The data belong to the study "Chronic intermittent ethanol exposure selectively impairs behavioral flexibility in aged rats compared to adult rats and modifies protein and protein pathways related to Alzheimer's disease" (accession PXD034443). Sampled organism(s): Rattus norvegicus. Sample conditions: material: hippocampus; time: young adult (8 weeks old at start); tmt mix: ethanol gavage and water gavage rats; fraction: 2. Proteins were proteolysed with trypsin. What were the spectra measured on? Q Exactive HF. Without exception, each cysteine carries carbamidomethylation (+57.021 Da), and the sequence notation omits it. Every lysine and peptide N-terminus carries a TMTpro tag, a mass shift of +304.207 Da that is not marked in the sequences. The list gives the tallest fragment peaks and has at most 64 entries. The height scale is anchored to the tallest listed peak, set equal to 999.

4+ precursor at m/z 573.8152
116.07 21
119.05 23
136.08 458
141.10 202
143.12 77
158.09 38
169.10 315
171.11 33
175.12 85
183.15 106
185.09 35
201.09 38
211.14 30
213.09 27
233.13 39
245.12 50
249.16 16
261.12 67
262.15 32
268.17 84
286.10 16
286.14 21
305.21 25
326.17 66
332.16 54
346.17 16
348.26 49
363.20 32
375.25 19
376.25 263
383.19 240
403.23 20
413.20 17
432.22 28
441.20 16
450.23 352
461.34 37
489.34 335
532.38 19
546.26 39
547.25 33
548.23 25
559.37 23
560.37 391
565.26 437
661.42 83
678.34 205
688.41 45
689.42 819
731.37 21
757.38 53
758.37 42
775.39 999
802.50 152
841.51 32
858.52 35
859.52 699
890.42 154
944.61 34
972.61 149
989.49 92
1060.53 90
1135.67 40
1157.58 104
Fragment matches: y1 +R = 175.12, y2 +S = 262.15, y3 +T = 363.20, y4 +S = 450.23, y5 +D = 565.26, y6 +L = 678.34, y7 +P = 775.39, y8 +D = 890.42, y9 +V = 989.49, y10 +A = 1060.53, y11 +P = 1157.58, b1 +A = 376.25, b2 +I = 489.34, b3 +A = 560.37, b4 +E = 689.42, b5 +L = 802.50, b6 +G = 859.52, b7 +I = 972.61, b8 +Y = 1135.67, y1-NH3 = 158.09, y2-NH3 = 245.12, y3-NH3 = 346.17, y4-H2O = 432.22, y5-H2O = 547.25, y5-NH3 = 548.23, y7-H2O = 757.38, y7-NH3 = 758.37, b6-H2O = 841.51, a1 = 348.26, a2 = 461.34, a3 = 532.38, a4 = 661.42, a7 = 944.61, int. PA-CO = 141.10, int. LG-CO = 143.12, int. PA = 169.10, int. LG = 171.11, int. PL-CO = 183.15, int. DP-CO = 185.09, int. AE = 201.09, int. PL = 211.14, int. DP = 213.09, int. YP-CO = 233.13, int. YP = 261.12, int. PAV = 268.17, int. AVD = 286.14, int. DPL = 326.17, int. YPA = 332.16, int. PAVD = 383.19, int. PLDS = 413.20, int. DPLD = 441.20, imm Y = 136.08, whole tag = 305.21
Proposed peptides:
1) AIAELGIYPAVDPLDSTSR - near certain
Modifications: only the fixed ones; Order not fixed by the main ion series: none